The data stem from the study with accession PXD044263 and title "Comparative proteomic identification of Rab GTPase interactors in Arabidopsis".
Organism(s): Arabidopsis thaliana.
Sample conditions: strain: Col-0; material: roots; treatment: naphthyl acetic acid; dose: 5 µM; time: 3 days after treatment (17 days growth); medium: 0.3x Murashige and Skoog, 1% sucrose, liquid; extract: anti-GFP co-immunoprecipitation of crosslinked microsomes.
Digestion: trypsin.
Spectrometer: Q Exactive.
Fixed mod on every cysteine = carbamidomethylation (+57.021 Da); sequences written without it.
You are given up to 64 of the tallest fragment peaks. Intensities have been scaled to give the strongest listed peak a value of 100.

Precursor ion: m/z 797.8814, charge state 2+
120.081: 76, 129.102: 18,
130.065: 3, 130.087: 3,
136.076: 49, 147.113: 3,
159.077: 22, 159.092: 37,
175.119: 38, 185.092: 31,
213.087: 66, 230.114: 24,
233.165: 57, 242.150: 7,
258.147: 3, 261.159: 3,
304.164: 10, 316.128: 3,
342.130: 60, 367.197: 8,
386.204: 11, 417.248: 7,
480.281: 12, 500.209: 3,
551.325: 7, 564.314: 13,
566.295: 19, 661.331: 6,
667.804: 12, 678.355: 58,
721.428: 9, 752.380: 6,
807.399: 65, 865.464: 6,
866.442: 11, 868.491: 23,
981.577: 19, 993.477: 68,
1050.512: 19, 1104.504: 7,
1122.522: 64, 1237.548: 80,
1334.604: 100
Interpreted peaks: 175.12 [y1]; 304.16 [y2]; 417.25 [y3]; 564.31 [y4]; 678.36 [y5]; 807.40 [y6]; 993.48 [y7]; 1122.52 [y8]; 1237.55 [y9]; 1334.60 [y10]; 667.80 [y10++]; 261.16 [b2]; 661.33 [y5-NH3]; 1104.50 [y8-H2O]; 233.17 [a2]; 185.09 [int(PD-CO)]; 213.09 [int(PD)]; 316.13 [int(EW)]; 342.13 [int(PDE)]; 120.08 [Imm-F]; 159.09 [Imm-W]
Ranking:
  IFPDEWENFLER	firm
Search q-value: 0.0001; Observed mass: 1593.748 Da; Stretches of unproven order: I1-F2
Likely also present: TGAATNVIFGLALGYK, 2+, precursor 798.44. Ions: 147.11 [y1]; 159.08 [b2]; 230.11 [b3]; 367.20 [y3]; 480.28 [y4]; 721.43 [y7]; 868.49 [y8]; 981.58 [y9]